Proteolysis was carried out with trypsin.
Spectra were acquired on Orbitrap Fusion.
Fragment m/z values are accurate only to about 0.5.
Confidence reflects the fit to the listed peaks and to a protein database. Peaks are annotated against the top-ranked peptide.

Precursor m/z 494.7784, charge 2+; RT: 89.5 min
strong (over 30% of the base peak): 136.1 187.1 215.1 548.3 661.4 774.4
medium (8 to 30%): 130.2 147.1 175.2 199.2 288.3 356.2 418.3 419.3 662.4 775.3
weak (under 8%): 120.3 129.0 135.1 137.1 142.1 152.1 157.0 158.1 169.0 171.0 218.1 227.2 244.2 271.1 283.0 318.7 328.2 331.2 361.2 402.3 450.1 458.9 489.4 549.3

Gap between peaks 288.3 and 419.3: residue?
The gap equals 131.0 and corresponds to methionine (M), which has a residue mass of 131.0.

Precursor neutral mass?
Using (m/z − 1.00728) × 2, the mass is 987.542 Da.

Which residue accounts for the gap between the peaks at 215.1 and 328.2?
The difference is 113.1, which corresponds to leucine or isoleucine (L/I), residue mass 113.1.

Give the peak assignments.
175.2 [y1], 288.3 [y2], 419.3 [y3], 548.3 [y4], 661.4 [y5], 331.2 [y5 2+], 774.4 [y6], 215.1 [b2], 328.2 [b3], 157.0 [y1-H2O], 271.1 [y2-NH3], 402.3 [y3-NH3], 187.1 [a2], 549.3 [y4 isotope], 662.4 [y5 isotope], 775.3 [y6 isotope]

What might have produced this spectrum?
DVILEMLR - confident, 99%

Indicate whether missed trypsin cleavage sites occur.
No missed cleavages.

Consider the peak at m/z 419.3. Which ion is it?
The peak at m/z 419.3 belongs to y3, i.e. the last 3 residues (MLR), charge 1+.

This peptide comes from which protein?
Aconitate hydratase (MSMEI_1081, I7G321), residues 173 to 180.